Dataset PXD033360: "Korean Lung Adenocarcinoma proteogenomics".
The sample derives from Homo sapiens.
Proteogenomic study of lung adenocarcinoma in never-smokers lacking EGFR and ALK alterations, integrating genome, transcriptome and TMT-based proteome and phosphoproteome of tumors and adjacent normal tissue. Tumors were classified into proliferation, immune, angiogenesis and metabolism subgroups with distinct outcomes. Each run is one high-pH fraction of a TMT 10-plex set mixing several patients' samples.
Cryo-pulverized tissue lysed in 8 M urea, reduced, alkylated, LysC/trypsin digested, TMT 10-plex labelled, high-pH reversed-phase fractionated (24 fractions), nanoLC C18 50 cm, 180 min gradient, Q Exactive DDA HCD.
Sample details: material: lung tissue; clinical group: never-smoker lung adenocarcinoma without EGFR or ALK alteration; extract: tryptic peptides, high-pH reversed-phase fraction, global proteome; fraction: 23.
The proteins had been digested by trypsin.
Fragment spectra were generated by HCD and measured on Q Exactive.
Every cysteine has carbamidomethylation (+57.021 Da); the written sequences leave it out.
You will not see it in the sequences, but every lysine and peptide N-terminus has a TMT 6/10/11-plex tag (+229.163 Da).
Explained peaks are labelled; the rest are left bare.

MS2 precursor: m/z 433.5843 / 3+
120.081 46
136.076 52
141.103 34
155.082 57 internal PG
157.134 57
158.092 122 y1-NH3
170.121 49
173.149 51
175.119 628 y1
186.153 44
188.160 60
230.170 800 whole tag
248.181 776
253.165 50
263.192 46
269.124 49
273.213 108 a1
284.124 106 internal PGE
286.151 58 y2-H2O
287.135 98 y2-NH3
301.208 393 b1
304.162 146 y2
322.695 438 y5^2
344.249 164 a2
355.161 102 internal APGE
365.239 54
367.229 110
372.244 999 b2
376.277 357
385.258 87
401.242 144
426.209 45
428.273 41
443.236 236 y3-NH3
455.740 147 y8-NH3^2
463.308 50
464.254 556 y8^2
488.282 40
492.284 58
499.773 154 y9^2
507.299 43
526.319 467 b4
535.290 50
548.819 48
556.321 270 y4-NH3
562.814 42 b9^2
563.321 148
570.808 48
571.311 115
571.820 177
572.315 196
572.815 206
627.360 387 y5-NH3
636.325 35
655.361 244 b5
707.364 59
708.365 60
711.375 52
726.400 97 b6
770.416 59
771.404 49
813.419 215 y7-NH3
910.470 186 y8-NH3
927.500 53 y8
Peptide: AAPGEALRER [0.99]
Modified residues: only the fixed ones | Chemical formula: C52[13C]4H96N17[15N]O17 | Calculated monoisotopic mass: 1297.7305 Da | Matched intensity: 67% | Backbone bonds with an ion: 7 of 9 | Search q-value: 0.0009 | Organism: Homo sapiens | Neutral mass: 1297.731 Da | Order not shown by the fragments: P3-G4, L7-R8